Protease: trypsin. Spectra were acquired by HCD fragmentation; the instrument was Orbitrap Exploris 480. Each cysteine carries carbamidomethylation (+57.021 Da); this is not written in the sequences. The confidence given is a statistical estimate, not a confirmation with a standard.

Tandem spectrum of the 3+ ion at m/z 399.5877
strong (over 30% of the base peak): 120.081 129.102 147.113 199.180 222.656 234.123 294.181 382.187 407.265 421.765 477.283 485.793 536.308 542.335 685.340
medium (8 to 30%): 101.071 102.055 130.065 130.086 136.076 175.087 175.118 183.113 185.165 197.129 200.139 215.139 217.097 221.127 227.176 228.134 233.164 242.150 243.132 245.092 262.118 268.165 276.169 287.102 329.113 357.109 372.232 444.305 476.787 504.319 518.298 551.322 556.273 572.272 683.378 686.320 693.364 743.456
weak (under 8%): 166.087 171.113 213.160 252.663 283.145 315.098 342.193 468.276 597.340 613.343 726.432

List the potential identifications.
ILQVLADIRR (99%)

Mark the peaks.
y1+ 175.118, y3+ 444.305, y3++ 222.656, y6+ 743.456, y6++ 372.232, y7++ 421.765, y8++ 485.793, y9++ 542.335, b2+ 227.176, y5-NH3+ 613.343, y6-NH3+ 726.432, y8-H2O++ 476.787, y8-NH3++ 477.283, a2+ 199.180, imm(Q) 101.071